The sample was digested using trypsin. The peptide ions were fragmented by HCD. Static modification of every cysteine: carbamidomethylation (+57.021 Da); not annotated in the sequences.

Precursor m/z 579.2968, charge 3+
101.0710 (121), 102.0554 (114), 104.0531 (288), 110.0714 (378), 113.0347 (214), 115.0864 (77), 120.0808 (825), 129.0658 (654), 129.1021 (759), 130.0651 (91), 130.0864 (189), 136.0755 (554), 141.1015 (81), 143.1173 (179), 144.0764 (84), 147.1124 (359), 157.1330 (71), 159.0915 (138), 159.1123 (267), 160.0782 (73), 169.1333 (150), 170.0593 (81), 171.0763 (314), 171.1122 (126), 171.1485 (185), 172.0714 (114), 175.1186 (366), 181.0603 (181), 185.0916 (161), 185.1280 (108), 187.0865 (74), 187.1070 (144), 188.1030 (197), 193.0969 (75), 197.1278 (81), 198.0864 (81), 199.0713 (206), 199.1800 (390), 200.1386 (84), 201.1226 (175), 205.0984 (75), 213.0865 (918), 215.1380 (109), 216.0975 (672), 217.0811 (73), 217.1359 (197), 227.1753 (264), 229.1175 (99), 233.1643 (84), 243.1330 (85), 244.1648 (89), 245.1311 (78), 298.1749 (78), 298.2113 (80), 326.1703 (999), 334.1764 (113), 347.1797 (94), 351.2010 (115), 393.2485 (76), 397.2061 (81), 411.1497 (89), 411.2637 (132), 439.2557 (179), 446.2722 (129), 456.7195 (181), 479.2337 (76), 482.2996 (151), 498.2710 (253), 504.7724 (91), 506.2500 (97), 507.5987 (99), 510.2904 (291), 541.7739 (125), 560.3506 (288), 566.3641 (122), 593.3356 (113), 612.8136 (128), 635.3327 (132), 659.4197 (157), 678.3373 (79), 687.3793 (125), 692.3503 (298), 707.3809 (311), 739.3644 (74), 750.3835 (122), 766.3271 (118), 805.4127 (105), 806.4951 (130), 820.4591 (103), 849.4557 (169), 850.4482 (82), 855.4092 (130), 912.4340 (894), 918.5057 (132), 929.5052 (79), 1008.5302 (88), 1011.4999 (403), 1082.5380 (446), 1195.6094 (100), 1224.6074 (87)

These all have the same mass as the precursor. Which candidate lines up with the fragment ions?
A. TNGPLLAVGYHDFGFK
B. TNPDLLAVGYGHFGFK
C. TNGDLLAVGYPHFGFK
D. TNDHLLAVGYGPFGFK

B.

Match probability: 0.99
Assignments: y1 at 147.1124, y3 at 351.2010, y4 at 498.2710, y5 at 635.3327, y6 at 692.3503, y7 at 855.4092, y8 at 912.4340, y8^2 at 456.7195, y9 at 1011.4999, y9^2 at 506.2500, y10 at 1082.5380, y10^2 at 541.7739, y11 at 1195.6094, y14^3 at 507.5987, b2 at 216.0975, y1-18 at 129.1021, y1-17 at 130.0864, y3-17 at 334.1764, b2-18 at 198.0864, b2-17 at 199.0713, b4-17 at 411.1497, a2 at 188.1030, LLA internal at 298.2113, PDL internal at 326.1703, PDLL internal at 439.2557, PDLLA internal at 510.2904, immonium H at 110.0714, immonium F at 120.0808, immonium Y at 136.0755